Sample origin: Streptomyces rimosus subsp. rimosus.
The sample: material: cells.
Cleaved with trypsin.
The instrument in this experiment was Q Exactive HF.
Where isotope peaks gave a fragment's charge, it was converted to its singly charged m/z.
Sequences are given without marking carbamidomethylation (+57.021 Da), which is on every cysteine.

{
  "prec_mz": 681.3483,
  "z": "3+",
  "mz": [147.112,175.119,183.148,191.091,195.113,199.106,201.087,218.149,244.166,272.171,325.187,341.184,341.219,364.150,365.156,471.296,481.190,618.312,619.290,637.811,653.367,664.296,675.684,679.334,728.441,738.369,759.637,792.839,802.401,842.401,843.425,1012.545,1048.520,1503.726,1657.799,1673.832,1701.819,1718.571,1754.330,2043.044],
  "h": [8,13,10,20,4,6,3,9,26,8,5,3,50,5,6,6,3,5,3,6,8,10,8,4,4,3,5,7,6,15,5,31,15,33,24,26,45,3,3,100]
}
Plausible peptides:
- RDREPAPPEPETQPTPPK, 90%
Molecular formula: C88H140N26O30; Calculated mass: 2041.0229 Da; Mass error: +0.1 ppm; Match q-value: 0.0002; Observed mass: 2041.023 Da
Fragment ions: 147.112 is y1, 244.166 is y2, 341.219 is y3, 1048.520 is b9, 637.811 is b11^2, 1503.726 is b13, 1701.819 is b15, 325.187 is y6-H2O^2, 679.334 is b12-H2O^2, 842.401 is b15-H2O^2, 1673.832 is a15